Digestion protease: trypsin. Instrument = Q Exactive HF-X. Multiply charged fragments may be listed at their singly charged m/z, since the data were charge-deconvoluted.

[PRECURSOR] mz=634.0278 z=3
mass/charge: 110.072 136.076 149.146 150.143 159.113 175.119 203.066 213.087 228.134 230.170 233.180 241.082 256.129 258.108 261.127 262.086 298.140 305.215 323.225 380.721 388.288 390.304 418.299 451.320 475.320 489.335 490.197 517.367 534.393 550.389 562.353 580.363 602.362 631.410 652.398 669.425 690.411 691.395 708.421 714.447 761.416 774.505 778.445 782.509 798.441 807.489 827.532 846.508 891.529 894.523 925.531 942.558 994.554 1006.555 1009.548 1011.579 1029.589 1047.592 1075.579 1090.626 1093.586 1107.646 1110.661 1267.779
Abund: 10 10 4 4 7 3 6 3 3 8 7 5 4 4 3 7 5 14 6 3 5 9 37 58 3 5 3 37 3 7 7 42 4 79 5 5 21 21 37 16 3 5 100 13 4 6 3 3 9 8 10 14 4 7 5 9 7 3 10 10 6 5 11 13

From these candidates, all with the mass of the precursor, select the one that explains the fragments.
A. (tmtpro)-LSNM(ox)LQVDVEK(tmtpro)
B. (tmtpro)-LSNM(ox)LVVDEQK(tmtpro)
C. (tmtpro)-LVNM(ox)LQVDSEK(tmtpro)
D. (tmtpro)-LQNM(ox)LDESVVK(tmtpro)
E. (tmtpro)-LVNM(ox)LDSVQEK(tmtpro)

Option: E; peptide: (tmtpro)-LVNM(ox)LDSVQEK(tmtpro). The b and y ion matches total 3 for A, 3 for B, 8 for C, 3 for D and 13 for E.

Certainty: 99%
Peaks accounted for: 451.320 = y1+ +K(tmtpro) | 580.363 = y2+ +E | 708.421 = y3+ +Q | 807.489 = y4+ +V | 894.523 = y5+ +S | 1009.548 = y6+ +D | 418.299 = b1+ +(tmtpro)-L | 517.367 = b2+ +V | 631.410 = b3+ +N | 778.445 = b4+ +M(ox) | 891.529 = b5+ +L | 1006.555 = b6+ +D | 1093.586 = b7+ +S | 562.353 = y2-H2O+ | 690.411 = y3-H2O+ | 691.395 = y3-NH3+ | 714.447 = b4-CH4SO+ | 761.416 = b4-NH3+ | 827.532 = b5-CH4SO+ | 942.558 = b6-CH4SO+ | 1029.589 = b7-CH4SO+ | 1075.579 = b7-H2O+ | 390.304 = a1+ | 203.066 = internal-DS | 228.134 = internal-VQ | 258.108 = internal-QE | 261.127 = internal-M(ox)L | 262.086 = internal-NM(ox) | 490.197 = internal-NM(ox)LD | 305.215 = cleaved tag